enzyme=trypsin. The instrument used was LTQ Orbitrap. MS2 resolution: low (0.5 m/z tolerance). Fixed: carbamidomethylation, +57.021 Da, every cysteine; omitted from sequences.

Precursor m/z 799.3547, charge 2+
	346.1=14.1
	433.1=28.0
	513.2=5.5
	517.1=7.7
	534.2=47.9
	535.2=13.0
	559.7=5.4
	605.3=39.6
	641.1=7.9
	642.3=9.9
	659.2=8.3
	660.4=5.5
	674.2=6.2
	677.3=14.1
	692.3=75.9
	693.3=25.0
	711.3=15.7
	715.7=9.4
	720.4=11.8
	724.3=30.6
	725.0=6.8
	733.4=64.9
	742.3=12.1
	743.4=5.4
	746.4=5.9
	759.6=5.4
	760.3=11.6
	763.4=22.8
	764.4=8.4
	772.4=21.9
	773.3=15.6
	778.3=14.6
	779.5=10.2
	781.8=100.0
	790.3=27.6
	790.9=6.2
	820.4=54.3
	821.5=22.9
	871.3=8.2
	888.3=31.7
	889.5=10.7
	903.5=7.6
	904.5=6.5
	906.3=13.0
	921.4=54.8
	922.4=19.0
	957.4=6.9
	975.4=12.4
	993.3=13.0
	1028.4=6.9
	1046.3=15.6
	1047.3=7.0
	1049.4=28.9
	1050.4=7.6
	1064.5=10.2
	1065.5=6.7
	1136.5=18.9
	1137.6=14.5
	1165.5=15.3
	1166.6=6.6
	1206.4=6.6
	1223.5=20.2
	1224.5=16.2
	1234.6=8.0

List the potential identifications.
TGSESSQTGASATSGRN
P(correct): 0.99
Alternative assignments: none close

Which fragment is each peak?
346.1  y3
433.1  y4
517.1  y5-NH3
534.2  y5
535.2  y5+i
559.7  y12-H2O²⁺
605.3  y6
659.2  b7-H2O
677.3  b7
692.3  y7
693.3  y7+i
720.4  y15²⁺
733.4  b16²⁺
746.4  y8-NH3
760.3  b8-H2O
763.4  y8
764.4  y8+i
778.3  b8
790.3  precursor-H2O²⁺
820.4  y9
821.5  y9+i
888.3  b10-H2O
889.5  b10-H2O+i
903.5  y10-H2O
906.3  b10
921.4  y10
922.4  y10+i
975.4  b11-H2O
993.3  b11
1049.4  y11
1050.4  y11+i
1064.5  b12
1065.5  b12+i
1136.5  y12
1137.6  y12+i
1165.5  b13
1166.6  b13+i
1206.4  y13-NH3
1223.5  y13
1224.5  y13+i
1234.6  b14-H2O